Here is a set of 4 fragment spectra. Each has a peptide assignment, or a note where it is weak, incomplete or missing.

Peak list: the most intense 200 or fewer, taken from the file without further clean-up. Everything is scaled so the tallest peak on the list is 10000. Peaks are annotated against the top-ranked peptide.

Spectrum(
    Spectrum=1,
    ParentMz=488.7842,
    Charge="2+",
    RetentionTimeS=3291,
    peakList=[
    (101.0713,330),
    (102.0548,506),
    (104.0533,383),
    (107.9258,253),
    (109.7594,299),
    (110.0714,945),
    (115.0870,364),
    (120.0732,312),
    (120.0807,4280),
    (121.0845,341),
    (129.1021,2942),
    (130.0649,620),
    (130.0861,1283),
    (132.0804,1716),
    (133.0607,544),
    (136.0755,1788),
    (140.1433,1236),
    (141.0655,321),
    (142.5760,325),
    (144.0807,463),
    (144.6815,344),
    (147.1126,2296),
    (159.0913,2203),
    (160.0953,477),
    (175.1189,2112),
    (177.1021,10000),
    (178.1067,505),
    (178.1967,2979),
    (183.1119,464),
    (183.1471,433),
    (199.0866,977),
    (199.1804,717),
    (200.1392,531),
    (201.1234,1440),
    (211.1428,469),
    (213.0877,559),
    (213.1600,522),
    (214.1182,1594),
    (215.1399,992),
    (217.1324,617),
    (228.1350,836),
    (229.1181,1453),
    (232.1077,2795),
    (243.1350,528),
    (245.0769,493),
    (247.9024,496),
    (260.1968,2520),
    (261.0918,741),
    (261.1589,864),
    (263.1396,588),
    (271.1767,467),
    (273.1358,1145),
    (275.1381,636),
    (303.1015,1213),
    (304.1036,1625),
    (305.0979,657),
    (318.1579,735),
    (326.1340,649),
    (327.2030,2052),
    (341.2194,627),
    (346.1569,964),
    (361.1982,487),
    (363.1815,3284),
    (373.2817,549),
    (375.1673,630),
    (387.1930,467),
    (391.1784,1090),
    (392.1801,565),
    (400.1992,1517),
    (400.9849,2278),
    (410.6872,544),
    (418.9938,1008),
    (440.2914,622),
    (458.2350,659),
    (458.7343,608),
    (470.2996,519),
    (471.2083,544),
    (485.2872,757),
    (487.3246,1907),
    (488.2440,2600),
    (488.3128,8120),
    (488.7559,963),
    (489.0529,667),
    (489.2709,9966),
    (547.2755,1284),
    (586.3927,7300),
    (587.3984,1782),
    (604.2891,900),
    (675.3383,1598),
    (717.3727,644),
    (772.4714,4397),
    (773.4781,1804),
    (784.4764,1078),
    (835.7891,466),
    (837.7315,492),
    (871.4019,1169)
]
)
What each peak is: 147.1126 = y1; 260.1968 = y2; 373.2817 = y3; 586.3927 = y5; 772.4714 = y6; 391.1784 = b2; 604.2891 = b4; 717.3727 = b5; 129.1021 = y1-H2O; 130.0861 = y1-NH3; 470.2996 = y4-NH3; 177.1021 = a1; 363.1815 = a2; 327.2030 = VNI internal; 341.2194 = NIL internal; 400.1992 = WVN internal; 120.0807 = Imm-F; 159.0913 = Imm-W; 121.0845 = Imm-F M+1; 160.0953 = Imm-W M+1; 178.1067 = a1 M+1; 392.1801 = b2 M+1; 587.3984 = y5 M+1; 773.4781 = y6 M+1
ID: [Carbamidomethyl]-FWVNILK
Conf.: 0.90

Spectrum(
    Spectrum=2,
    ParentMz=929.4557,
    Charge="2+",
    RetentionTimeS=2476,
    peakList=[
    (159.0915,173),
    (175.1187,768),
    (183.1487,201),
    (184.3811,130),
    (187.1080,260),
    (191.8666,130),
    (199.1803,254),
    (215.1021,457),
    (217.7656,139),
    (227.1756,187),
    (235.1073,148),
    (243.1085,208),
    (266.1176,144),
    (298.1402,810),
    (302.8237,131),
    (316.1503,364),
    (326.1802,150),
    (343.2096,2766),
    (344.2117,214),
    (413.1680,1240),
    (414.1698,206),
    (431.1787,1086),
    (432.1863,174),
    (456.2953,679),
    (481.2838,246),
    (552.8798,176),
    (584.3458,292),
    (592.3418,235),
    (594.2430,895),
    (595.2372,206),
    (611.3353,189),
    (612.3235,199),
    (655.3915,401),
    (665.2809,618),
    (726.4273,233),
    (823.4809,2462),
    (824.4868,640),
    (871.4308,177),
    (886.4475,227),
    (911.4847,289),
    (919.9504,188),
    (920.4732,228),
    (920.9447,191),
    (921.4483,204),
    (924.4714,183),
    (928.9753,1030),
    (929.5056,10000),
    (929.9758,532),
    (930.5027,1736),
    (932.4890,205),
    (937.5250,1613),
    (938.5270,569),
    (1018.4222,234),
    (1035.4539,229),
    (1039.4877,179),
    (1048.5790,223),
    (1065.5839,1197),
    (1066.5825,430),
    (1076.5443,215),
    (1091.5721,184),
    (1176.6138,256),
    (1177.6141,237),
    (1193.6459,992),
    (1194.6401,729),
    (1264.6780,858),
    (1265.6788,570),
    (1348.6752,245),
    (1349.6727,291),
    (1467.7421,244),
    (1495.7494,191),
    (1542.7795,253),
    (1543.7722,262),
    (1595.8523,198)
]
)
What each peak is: 175.1187 = y1; 343.2096 = y3; 456.2953 = y4; 655.3915 = y6; 726.4273 = y7; 823.4809 = y8; 937.5250 = y9; 1065.5839 = y10; 1193.6459 = y11; 1264.6780 = y12; 1542.7795 = y14; 215.1021 = b2; 316.1503 = b3; 431.1787 = b4; 594.2430 = b5; 665.2809 = b6; 326.1802 = y3-NH3; 1176.6138 = y11-NH3; 298.1402 = b3-H2O; 413.1680 = b4-H2O; 1018.4222 = b9-NH3; 187.1080 = a2; 920.9447 = prec-NH3++; 235.1073 = YA internal; 243.1085 = QN internal; 344.2117 = y3 M+1; 414.1698 = b4-H2O M+1; 432.1863 = b4 M+1; 824.4868 = y8 M+1; 921.4483 = prec-NH3++ M+1; 938.5270 = y9 M+1; 1066.5825 = y10 M+1; 1177.6141 = y11-NH3 M+1; 1194.6401 = y11 M+1; 1265.6788 = y12 M+1; 1543.7722 = y14 M+1
ID: [Formyl]-SVTDYAQQNPAAQIPAR
Conf.: 0.80
Next best: S[Formyl]VTDYAQQNPAAQIPAR - 0.05

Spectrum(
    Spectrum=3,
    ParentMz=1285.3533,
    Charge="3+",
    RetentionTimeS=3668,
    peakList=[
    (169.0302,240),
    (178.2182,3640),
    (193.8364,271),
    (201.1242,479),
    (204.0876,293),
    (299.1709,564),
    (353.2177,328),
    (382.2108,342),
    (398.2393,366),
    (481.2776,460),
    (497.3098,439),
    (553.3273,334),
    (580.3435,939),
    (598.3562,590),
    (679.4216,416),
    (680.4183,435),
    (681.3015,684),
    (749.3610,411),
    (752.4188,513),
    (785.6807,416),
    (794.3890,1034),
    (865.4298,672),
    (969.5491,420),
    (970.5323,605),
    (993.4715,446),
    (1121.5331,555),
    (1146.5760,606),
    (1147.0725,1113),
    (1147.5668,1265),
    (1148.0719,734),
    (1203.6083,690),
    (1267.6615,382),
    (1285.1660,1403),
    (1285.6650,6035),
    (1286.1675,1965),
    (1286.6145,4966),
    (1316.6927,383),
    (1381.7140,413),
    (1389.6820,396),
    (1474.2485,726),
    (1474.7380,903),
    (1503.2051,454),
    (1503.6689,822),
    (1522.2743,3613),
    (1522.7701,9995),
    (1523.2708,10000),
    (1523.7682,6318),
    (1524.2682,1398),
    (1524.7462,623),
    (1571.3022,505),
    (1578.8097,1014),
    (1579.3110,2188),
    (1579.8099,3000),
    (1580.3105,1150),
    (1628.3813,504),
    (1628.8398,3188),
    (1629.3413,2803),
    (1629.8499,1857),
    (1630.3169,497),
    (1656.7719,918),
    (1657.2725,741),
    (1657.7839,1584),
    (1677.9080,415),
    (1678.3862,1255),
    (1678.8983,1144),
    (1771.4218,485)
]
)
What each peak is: 1147.0725 = y22++; 1203.6083 = y23++; 1316.6927 = y25++; 1474.2485 = y28++; 1522.7701 = y29++; 1579.3110 = y30++; 1628.8398 = y31++; 1678.3862 = y32++; 201.1242 = b2; 598.3562 = b6; 353.2177 = b4-H2O; 481.2776 = b5-H2O; 580.3435 = b6-H2O; 679.4216 = b7-H2O; 299.1709 = LGQ internal; 382.2108 = PGGAV internal; 398.2393 = VLGQ internal; 1147.5668 = y22++ M+1; 1148.0719 = y22++ M+2; 1474.7380 = y28++ M+1; 1523.2708 = y29++ M+1; 1523.7682 = y29++ M+2; 1524.2682 = y29++ M+3; 1579.8099 = y30++ M+1; 1580.3105 = y30++ M+2; 1629.3413 = y31++ M+1; 1629.8499 = y31++ M+2; 1678.8983 = y32++ M+1
ID: TVLGQVVLPGEELLLPEQEDAEGPGGAVERPLSLN[Deamidated]AR
Conf.: 0.55
Next best: TVLGQVVLPGEELLLPEQ[Deamidated]EDAEGPGGAVERPLSLNAR - 0.25

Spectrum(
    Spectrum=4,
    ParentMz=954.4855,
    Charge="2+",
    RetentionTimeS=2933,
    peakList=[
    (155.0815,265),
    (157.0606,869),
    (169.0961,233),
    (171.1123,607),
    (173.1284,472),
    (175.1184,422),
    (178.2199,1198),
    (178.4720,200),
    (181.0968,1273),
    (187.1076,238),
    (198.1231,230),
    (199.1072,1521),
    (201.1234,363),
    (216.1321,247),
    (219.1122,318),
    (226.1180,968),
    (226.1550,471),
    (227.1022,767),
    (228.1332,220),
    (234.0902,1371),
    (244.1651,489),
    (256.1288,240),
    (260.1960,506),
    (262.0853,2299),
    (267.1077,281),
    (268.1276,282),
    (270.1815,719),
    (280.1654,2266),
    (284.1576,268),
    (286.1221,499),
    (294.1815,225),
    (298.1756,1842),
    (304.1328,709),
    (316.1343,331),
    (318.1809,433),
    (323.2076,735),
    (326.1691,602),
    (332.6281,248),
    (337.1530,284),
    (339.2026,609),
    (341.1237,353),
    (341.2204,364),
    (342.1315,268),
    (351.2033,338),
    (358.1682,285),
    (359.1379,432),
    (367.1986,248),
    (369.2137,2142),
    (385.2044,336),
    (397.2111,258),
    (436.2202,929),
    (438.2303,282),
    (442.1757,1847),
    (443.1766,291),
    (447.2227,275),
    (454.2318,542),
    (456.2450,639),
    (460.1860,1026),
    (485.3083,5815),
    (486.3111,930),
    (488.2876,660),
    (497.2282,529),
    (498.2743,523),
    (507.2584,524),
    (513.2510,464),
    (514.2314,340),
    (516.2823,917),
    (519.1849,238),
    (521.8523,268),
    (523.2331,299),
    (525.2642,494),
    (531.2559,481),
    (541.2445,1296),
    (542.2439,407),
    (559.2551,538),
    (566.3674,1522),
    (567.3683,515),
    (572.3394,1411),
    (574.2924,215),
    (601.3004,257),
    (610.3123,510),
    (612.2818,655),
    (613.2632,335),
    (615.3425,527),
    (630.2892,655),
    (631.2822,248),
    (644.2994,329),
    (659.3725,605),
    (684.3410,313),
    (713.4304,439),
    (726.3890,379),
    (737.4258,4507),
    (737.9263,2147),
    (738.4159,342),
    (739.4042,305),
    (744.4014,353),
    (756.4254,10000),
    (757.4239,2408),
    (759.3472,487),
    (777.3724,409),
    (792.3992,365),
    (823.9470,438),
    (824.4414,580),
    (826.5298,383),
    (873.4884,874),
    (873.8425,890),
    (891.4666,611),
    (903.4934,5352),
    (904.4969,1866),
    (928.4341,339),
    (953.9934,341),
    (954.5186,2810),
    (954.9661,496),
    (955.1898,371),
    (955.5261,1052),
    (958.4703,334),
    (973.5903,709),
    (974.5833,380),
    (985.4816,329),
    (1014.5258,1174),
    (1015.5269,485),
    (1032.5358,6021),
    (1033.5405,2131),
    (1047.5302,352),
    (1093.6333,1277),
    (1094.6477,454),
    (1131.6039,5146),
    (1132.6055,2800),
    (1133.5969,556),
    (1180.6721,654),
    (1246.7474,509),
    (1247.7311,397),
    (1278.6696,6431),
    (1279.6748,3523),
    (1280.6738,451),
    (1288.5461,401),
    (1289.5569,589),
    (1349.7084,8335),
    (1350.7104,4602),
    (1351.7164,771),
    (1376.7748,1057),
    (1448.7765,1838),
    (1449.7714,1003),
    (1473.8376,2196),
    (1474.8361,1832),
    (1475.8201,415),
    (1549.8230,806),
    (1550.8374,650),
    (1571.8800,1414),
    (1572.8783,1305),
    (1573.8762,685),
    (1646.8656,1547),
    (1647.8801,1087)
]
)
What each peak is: 260.1960 = y2; 485.3083 = y4; 572.3394 = y5; 659.3725 = y6; 756.4254 = y7; 903.4934 = y8; 1032.5358 = y9; 1131.6039 = y10; 1278.6696 = y11; 1349.7084 = y12; 1448.7765 = y13; 1549.8230 = y14; 1646.8656 = y15; 823.9470 = y15++; 262.0853 = b2; 359.1379 = b3; 460.1860 = b4; 559.2551 = b5; 630.2892 = b6; 738.4159 = y7-H2O; 739.4042 = y7-NH3; 1014.5258 = y9-H2O; 341.1237 = b3-H2O; 442.1757 = b4-H2O; 541.2445 = b5-H2O; 612.2818 = b6-H2O; 759.3472 = b7-H2O; 234.0902 = a2; 531.2559 = a5; 171.1123 = VA internal; 173.1284 = TV-CO internal; 181.0968 = PT-H2O internal; 198.1231 = PQ-CO internal; 199.1072 = PT internal; 201.1234 = TV internal; 219.1122 = AF internal; 226.1180 = PQ internal; 280.1654 = PTV-H2O internal; 298.1756 = PTV internal; 318.1809 = VAF internal; 339.2026 = PQL internal; 369.2137 = PTVA internal; 447.2227 = AFVE internal; 516.2823 = PTVAF internal; 443.1766 = b4-H2O M+1; 486.3111 = y4 M+1; 542.2439 = b5-H2O M+1; 757.4239 = y7 M+1; 824.4414 = y15++ M+1; 904.4969 = y8 M+1; 1015.5269 = y9-H2O M+1; 1033.5405 = y9 M+1; 1132.6055 = y10 M+1; 1279.6748 = y11 M+1; 1280.6738 = y11 M+2; 1350.7104 = y12 M+1; 1351.7164 = y12 M+2; 1449.7714 = y13 M+1; 1550.8374 = y14 M+1; 1647.8801 = y15 M+1
ID: C[Propionamide]SPTVAFVEFPSSPQLK
Conf.: 0.75

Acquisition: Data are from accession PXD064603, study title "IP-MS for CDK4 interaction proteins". The sample analysed here came from Homo sapiens. Sample conditions: strain: HEK-293T; material: cells; genotype: Flag empty vector; treatment: anti-Flag immunoprecipitation; time: 48 h after transfection; extract: Flag M2-agarose pull-down, SDS-PAGE. For digestion, trypsin was used. Tandem mass spectra were obtained on Orbitrap Fusion Lumos by means of HCD fragmentation.